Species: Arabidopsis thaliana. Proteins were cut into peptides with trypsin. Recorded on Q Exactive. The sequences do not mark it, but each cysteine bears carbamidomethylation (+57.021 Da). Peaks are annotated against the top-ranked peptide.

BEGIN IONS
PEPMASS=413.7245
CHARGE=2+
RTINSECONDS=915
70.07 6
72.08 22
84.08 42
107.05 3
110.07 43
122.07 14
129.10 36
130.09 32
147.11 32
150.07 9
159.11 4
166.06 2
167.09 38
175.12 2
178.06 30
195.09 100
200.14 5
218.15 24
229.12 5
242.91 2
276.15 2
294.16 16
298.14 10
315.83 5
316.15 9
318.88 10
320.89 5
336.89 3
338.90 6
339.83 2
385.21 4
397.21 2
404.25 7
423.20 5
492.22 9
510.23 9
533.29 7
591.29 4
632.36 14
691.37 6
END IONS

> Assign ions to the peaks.
147.11 is y1 | 218.15 is y2 | 404.25 is y4 | 533.29 is y5 | 632.36 is y6 | 385.21 is y7++ | 195.09 is b2 | 294.16 is b3 | 423.20 is b4 | 510.23 is b5 | 129.10 is y1-H2O | 130.09 is y1-NH3 | 200.14 is y2-H2O | 276.15 is b3-H2O | 492.22 is b5-H2O | 591.29 is b6-H2O | 167.09 is a2 | 229.12 is internal VE | 298.14 is internal VES-H2O | 316.15 is internal VES | 72.08 is immonium V | 84.08 is immonium K-NH3 | 110.07 is immonium H

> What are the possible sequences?
GHVESVAK
Reliability: 0.99
Other contenders: -